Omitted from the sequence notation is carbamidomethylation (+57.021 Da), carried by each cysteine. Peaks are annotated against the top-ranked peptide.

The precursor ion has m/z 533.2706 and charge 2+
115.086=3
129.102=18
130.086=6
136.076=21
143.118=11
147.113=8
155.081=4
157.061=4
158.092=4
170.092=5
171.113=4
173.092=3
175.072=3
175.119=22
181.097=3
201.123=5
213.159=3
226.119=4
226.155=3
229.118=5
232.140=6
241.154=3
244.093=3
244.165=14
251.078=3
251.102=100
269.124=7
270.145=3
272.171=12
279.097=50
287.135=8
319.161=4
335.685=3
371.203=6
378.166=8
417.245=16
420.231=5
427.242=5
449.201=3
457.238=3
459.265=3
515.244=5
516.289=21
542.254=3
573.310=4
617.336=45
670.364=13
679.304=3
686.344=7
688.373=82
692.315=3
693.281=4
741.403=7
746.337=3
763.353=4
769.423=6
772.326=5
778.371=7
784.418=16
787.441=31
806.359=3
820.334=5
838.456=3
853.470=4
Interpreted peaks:
136.076,imm. Y
143.118,internal VA-CO
155.081,internal AT-H2O
158.092,y(1)-NH3
171.113,internal VA
173.092,internal AT
175.119,y(1)
232.140,y(2)
251.102,a(2)
269.124,internal TGQ-H2O
279.097,b(2)
287.135,internal TGQ
335.685,y(7)-H2O++
378.166,b(3)
449.201,b(4)
459.265,y(4)
516.289,y(5)
617.336,y(6)
670.364,y(7)-H2O
688.373,y(7)
769.423,y(8)-H2O
787.441,y(8)
Leading candidate: DYVATGQVGR
Chance of being right: 0.99
Modifications: none
Chemical formula: C45H72N14O16
Precursor mass error: +1.5 ppm
Matched intensity: 66%
Bonds covered: 7 of 9
Precursor neutral mass: 1064.527 Da
Residues whose order the peaks leave open: D1-Y2, Q7-V8

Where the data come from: The biological source of the sample is Homo sapiens. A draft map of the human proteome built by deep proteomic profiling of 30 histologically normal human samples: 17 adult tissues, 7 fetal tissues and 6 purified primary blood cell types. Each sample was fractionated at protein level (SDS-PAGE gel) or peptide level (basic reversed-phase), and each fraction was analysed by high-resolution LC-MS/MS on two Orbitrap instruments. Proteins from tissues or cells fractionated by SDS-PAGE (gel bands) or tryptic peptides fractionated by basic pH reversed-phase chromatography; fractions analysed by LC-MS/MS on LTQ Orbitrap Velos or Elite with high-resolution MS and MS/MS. Experimental condition: clinical group: histologically normal; time: adult; material: retina; extract: basic reversed-phase peptide fractionation; method: basic reversed-phase fractionation, LTQ Orbitrap Elite; fraction: 18. Peptides were produced with trypsin as the protease. Note that fragmentation was by HCD.